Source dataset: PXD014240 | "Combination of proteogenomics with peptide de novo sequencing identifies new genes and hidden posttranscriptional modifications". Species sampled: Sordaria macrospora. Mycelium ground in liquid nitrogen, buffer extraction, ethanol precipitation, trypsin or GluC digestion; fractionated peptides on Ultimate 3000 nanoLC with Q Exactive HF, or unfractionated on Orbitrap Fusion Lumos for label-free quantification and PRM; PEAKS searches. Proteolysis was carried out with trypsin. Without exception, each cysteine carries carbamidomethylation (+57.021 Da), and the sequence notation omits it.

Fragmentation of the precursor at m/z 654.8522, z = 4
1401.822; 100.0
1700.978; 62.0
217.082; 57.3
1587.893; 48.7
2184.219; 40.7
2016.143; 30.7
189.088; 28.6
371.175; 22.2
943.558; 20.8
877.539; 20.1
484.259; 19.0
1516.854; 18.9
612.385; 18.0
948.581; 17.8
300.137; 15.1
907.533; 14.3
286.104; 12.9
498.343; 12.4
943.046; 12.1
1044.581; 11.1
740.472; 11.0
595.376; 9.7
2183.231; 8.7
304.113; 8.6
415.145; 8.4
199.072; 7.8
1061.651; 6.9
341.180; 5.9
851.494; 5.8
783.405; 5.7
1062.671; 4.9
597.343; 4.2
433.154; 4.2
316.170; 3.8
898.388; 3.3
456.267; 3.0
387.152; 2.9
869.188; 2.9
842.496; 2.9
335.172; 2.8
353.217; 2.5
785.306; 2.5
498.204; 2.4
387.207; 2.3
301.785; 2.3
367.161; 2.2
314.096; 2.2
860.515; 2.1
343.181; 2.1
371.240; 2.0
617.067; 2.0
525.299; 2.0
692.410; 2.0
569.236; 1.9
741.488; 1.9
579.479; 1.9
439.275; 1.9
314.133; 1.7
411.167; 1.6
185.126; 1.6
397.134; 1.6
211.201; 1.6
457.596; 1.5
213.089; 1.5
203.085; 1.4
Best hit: TDSEPAMALLADPDKLAHKNPLIR (0.99)
Formula: C114H190N32O36S | Calculated monoisotopic mass: 2615.3741 Da | Precursor mass error: +2.1 ppm | Backbone bonds with an ion: 17 of 23 | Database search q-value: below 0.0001 | Organism: Sordaria macrospora
Annotation: y(4) = 498.343, y(5) = 612.385, y(6) = 740.472, y(7) = 877.539, y(7)^2+ = 439.275, y(8) = 948.581, y(9) = 1061.651, y(10)^2+ = 595.376, y(12) = 1401.822, y(13) = 1516.854, y(14) = 1587.893, y(15) = 1700.978, y(16)^2+ = 907.533, y(17)^2+ = 943.046, y(18) = 2016.143, y(20) = 2184.219, b(2) = 217.082, b(3) = 304.113, b(4) = 433.154, y(7)-NH3 = 860.515, y(12)-H2O^2+ = 692.410, y(15)-NH3^2+ = 842.496, b(2)-H2O = 199.072, b(3)-H2O = 286.104, b(4)-H2O = 415.145, b(8)-H2O = 785.306, b(9)-H2O = 898.388, a(2) = 189.088, int. AL = 185.126, int. AM = 203.085, int. DP = 213.089, int. PAM = 300.137, int. SEP = 314.133, int. MAL = 316.170, int. PDK = 341.180, int. PAMA = 371.175, int. AMAL = 387.207, int. PAMAL = 484.259, int. PDKLA = 525.299, int. PAMALL = 597.343